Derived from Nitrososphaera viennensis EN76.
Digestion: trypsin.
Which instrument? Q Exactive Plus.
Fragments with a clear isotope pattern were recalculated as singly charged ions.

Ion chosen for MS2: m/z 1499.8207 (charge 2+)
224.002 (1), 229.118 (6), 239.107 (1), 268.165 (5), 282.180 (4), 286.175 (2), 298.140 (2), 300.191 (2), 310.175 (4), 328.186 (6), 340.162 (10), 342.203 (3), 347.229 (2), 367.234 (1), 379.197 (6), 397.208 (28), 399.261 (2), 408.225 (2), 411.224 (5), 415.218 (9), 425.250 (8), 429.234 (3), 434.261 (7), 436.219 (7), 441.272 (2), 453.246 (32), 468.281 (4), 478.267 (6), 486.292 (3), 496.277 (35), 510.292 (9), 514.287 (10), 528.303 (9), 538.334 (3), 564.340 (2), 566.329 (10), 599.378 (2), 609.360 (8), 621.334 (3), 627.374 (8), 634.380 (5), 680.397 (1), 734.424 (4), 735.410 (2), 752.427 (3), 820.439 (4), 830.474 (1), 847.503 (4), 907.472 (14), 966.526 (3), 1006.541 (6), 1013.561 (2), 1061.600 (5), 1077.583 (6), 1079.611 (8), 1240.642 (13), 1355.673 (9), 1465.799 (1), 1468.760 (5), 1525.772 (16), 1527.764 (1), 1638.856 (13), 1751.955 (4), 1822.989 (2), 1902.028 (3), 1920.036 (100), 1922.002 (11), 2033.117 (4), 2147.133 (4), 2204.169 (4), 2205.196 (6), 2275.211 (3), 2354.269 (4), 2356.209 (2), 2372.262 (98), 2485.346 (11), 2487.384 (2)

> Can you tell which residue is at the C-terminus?
The residue is lysine (K).

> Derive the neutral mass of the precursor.
The value is 2997.627 Da, the product of (m/z − 1.00728) and 2.

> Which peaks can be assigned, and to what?
y3: 347.229
y4: 434.261
y6: 634.380
y8: 820.439
y9: 907.472
y10: 1006.541
y11: 1077.583
y12: 1240.642
y13: 1355.673
y14: 1468.760
y15: 1525.772
y16: 1638.856
y17: 1751.955
y18: 1822.989
y19: 1920.036
y20: 2033.117
y22: 2204.169
y23: 2275.211
y24: 2372.262
y25: 2485.346
b2: 229.118
b3: 328.186
b4: 415.218
b5: 514.287
b6: 627.374
b10: 966.526
b11: 1079.611
y19-H2O: 1902.028
y24-H2O: 2354.269
b3-H2O: 310.175
b4-H2O: 397.208
b5-H2O: 496.277
b6-H2O: 609.360
b11-H2O: 1061.600
a3: 300.191
a5: 486.292
a6: 599.378
int(VVS-H2O): 268.165
int(LPA): 282.180
int(VVS): 286.175
int(PAGN): 340.162
int(VSVL): 399.261
int(PAGNI): 453.246

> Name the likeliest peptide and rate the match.
EVVSVLPAGNIPALLGLDYAVSGESISTVK (prob. 0.99)

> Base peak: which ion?
m/z 1920.036 is identified as y19, representing the last 19 residues (PALLGLDYAVSGESISTVK), charge 1+.

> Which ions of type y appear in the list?
y3, y4, y6, y8, y9, y10, y11, y12, y13, y14, y15, y16, y17, y18, y19, y20, y22, y23, y24 and y25.

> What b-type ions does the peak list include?
b2, b3, b4, b5, b6, b10 and b11.

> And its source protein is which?
Elongation factor 2 (fusA, A0A060HQK7), residues 380 to 409.